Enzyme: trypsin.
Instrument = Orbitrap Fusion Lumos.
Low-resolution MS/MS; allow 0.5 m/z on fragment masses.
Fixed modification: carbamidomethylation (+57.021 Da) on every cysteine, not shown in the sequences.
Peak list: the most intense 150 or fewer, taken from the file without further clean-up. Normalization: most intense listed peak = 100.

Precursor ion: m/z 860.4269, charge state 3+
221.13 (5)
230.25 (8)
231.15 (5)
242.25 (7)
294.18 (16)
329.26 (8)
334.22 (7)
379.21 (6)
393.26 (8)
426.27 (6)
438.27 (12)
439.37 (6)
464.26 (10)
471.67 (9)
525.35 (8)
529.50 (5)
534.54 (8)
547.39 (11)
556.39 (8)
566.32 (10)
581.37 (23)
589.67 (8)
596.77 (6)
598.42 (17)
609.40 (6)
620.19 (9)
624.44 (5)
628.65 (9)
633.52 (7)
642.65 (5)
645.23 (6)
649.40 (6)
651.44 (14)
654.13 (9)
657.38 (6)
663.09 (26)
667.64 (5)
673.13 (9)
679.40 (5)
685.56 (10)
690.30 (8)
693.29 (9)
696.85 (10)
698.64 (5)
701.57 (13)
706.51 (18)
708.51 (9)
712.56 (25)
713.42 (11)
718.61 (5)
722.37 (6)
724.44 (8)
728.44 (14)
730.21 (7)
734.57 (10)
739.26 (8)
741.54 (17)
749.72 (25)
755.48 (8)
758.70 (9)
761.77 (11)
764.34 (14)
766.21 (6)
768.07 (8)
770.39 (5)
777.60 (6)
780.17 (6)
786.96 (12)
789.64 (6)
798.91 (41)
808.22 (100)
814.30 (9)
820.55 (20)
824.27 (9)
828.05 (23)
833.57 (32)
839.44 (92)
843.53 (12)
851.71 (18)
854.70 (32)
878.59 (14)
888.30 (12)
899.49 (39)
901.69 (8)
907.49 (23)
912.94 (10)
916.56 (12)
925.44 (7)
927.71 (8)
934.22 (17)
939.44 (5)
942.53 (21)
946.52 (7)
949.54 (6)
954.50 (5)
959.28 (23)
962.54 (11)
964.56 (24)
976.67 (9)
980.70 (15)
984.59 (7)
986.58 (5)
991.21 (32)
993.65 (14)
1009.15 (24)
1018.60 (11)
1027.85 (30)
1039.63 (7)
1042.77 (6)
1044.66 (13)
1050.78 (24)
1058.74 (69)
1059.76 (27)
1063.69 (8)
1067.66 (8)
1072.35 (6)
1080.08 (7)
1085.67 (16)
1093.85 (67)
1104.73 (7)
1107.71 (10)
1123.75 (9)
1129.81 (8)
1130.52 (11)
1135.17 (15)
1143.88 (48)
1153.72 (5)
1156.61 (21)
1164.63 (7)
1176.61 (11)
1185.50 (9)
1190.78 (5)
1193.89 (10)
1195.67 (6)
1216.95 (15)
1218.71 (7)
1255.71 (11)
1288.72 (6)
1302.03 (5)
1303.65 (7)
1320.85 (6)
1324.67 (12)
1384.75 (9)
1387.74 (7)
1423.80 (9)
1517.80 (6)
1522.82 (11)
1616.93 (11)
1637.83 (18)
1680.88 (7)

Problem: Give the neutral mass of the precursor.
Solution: 2578.259 Da, the result of (m/z minus 1.00728) times 3.

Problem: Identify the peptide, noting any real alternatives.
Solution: GYIKHNGEPAQEVVDHGQGVAVM(ox)K, probability 0.99

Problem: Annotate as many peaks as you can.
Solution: 221.13 b2, 294.18 y2, 334.22 b3, 393.26 y3, 464.26 y4, 581.37 b5-H2O, 628.65 y12++, 654.13 b12-H2O++ or b18+++, 663.09 b12++, 693.29 y13++, 712.56 b13++, 749.72 y21+++, 770.39 b7, 854.70 p-H2O+++, 888.30 b16++, 899.49 b8, 907.49 b17-H2O++, 916.56 b17++, 934.22 y18++, 942.53 y9, 980.70 b18++, 991.21 y19++, 1009.15 b19++, 1058.74 b20++, 1067.66 b10, 1093.85 b21++, 1123.75 y21++, 1143.88 b22++, 1156.61 y11, 1195.67 b11, 1255.71 y12, 1324.67 b12, 1384.75 y13, 1423.80 b13, 1522.82 b14, 1637.83 b15, 1680.88 y16

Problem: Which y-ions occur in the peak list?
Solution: y2, y3, y4, y9, y11, y12, y13, y16, y18, y19 and y21.